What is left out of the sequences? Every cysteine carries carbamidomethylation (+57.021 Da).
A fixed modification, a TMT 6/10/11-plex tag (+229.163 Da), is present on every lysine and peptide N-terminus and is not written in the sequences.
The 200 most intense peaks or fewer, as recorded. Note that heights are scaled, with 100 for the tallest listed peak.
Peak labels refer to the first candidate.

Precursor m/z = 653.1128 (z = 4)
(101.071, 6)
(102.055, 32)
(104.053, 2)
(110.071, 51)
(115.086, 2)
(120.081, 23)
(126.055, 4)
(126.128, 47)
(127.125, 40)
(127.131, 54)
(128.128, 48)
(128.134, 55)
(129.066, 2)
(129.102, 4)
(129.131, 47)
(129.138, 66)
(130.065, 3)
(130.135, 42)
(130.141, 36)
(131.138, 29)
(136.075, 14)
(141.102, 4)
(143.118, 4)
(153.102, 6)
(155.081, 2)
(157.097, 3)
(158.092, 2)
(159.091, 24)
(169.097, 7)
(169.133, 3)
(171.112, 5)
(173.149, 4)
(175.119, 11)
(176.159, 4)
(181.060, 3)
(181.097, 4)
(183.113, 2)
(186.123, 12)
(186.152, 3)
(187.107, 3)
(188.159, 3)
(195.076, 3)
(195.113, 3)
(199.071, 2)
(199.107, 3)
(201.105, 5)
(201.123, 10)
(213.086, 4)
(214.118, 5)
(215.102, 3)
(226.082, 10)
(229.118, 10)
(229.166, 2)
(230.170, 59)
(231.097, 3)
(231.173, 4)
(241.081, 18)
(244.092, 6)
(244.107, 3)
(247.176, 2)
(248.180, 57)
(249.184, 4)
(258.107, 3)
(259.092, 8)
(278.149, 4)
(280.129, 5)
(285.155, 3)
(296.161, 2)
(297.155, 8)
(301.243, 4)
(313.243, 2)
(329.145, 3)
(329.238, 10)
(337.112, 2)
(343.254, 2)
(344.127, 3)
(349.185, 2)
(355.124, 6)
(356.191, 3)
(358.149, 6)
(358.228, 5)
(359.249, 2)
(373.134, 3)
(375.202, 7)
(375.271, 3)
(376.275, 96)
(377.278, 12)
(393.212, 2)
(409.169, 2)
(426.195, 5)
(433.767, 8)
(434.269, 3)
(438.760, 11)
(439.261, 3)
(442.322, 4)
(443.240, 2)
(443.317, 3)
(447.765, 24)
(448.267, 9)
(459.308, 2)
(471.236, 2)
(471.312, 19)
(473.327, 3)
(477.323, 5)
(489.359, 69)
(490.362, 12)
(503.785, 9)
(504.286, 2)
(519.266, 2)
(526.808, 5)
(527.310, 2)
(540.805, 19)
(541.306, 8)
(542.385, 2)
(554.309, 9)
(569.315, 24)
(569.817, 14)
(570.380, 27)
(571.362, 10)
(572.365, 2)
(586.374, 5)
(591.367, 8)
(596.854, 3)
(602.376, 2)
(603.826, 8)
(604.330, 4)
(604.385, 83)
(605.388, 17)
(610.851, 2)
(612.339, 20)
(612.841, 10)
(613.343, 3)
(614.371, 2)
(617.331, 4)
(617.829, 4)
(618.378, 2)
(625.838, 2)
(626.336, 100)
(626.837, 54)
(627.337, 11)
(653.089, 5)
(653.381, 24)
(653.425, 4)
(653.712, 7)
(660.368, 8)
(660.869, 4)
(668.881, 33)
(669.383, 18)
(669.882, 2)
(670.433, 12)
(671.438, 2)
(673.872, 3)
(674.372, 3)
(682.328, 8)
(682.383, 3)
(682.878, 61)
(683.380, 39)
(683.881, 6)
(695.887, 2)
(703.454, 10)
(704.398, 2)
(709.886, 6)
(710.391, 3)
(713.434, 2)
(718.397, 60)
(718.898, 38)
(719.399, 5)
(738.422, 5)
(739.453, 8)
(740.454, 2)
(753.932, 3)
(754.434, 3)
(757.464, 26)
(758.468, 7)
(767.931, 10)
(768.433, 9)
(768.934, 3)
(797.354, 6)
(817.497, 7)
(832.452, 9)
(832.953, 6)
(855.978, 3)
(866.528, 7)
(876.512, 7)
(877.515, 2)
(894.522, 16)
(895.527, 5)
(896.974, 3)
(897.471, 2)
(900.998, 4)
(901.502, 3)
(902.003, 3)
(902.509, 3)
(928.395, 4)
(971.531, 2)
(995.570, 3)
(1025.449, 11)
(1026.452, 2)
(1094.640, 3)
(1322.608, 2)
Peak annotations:
| m/z | ion |
|---|---|
| 376.275 | y1 |
| 489.359 | y2 |
| 604.385 | y3 |
| 703.454 | y4 |
| 817.497 | y5 |
| 329.238 | b1 |
| 442.322 | b2 |
| 571.362 | b3 |
| 670.433 | b4 |
| 757.464 | b5 |
| 894.522 | b6 |
| 447.765 | b6^2 |
| 540.805 | b7^2 |
| 569.315 | b8^2 |
| 626.336 | b9^2 |
| 682.878 | b10^2 |
| 718.397 | b11^2 |
| 767.931 | b12^2 |
| 832.452 | b13^2 |
| 896.974 | b14^2 |
| 359.249 | y1-NH3 |
| 586.374 | y3-H2O |
| 739.453 | b5-H2O |
| 876.512 | b6-H2O |
| 438.760 | b6-H2O^2 |
| 617.331 | b9-H2O^2 |
| 673.872 | b10-H2O^2 |
| 674.372 | b10-NH3^2 |
| 709.886 | b11-NH3^2 |
| 301.243 | a1 |
| 866.528 | a6 |
| 143.118 | AV-CO internal |
| 169.097 | VS-H2O internal |
| 171.112 | AV internal |
| 186.123 | NV-CO internal |
| 187.107 | VS internal |
| 201.123 | EV-CO internal |
| 214.118 | NV internal |
| 215.102 | VD internal |
| 226.082 | EN-H2O internal |
| 229.118 | EV internal |
| 231.097 | EE-CO internal |
| 241.081 | EE-H2O internal |
| 244.092 | EN internal |
| 244.107 | WG internal |
| 259.092 | EE internal |
| 285.155 | GNI internal |
| 329.145 | NVD internal |
| 355.124 | EEN-H2O internal |
| 356.191 | GNIA internal |
| 358.149 | WGN internal |
| 373.134 | EEN internal |
| 471.236 | WGNI internal |
| 102.055 | Imm-E |
| 110.071 | Imm-H |
| 159.091 | Imm-W |
| 230.170 | cleaved tag |
| 126.128 | tag reporter |
| 127.125 | tag reporter |
| 127.131 | tag reporter |
| 128.128 | tag reporter |
| 128.134 | tag reporter |
| 129.131 | tag reporter |
| 129.138 | tag reporter |
| 130.135 | tag reporter |
| 130.141 | tag reporter |
| 131.138 | tag reporter |
| 231.173 | cleaved tag 13C |
| 377.278 | y1 13C |
| 439.261 | b6-H2O^2 13C |
| 448.267 | b6^2 13C |
| 490.362 | y2 13C |
| 541.306 | b7^2 13C |
| 569.817 | b8^2 13C |
| 572.365 | b3 13C |
| 605.388 | y3 13C |
| 617.829 | b9-H2O^2 13C |
| 626.837 | b9^2 13C |
| 627.337 | b9^2 13C2 |
| 671.438 | b4 13C |
| 683.380 | b10^2 13C |
| 683.881 | b10^2 13C2 |
| 710.391 | b11-NH3^2 13C |
| 718.898 | b11^2 13C |
| 719.399 | b11^2 13C2 |
| 740.454 | b5-H2O 13C |
| 758.468 | b5 13C |
| 768.433 | b12^2 13C |
| 768.934 | b12^2 13C2 |
| 832.953 | b13^2 13C |
| 877.515 | b6-H2O 13C |
| 895.527 | b6 13C |
| 897.471 | b14^2 13C |
Candidate: VIEVSHWGNIAVEENVDLK
Match probability: 0.99
Not ruled out: nothing close
Precursor mass error: -1.7 ppm | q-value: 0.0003 | Species: Mus musculus | Observed mass: 2608.422 Da

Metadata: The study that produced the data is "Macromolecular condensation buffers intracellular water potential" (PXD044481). The biological material was derived from Mus musculus. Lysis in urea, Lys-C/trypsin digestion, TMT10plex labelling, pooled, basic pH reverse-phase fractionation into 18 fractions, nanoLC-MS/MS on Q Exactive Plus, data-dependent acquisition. Recorded for this sample: material: primary lung fibroblasts; tmt channels: control, hypoosmotic, hyperosmotic, low temperature, high temperature (duplicates) mixed in one run. The protein sample was treated with trypsin for digestion. Fragmentation used: HCD.